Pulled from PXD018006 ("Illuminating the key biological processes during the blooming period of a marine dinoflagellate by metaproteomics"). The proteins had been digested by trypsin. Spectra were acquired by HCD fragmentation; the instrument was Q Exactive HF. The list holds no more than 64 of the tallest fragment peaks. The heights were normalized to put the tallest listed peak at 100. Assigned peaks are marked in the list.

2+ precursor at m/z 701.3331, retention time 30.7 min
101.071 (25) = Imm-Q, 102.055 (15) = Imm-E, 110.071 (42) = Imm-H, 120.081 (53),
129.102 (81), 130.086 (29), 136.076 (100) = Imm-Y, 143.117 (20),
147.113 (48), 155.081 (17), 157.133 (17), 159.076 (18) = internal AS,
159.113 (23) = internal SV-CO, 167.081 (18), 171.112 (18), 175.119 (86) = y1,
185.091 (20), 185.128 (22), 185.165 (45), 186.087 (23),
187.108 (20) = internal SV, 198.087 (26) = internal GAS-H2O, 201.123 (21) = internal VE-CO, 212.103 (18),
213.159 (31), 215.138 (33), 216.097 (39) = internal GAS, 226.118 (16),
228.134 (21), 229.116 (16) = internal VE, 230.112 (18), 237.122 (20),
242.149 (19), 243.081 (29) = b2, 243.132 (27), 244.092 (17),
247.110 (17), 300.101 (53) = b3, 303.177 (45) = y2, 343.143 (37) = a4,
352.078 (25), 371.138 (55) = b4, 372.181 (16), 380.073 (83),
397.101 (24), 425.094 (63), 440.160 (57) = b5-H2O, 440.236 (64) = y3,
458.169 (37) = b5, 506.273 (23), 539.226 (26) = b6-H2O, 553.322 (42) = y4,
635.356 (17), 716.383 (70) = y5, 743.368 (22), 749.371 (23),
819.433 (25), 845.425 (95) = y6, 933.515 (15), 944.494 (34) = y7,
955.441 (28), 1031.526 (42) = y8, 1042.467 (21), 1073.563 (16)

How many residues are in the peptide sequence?
12 residues.

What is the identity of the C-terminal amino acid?
Arginine (R).

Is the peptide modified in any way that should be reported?
Yes, modified as follows: cyclisation to pyroglutamate on the N-terminus.

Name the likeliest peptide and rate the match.
(pyro)-QMGASVEYLHQR (high, 99%)

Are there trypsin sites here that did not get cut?
No missed sites.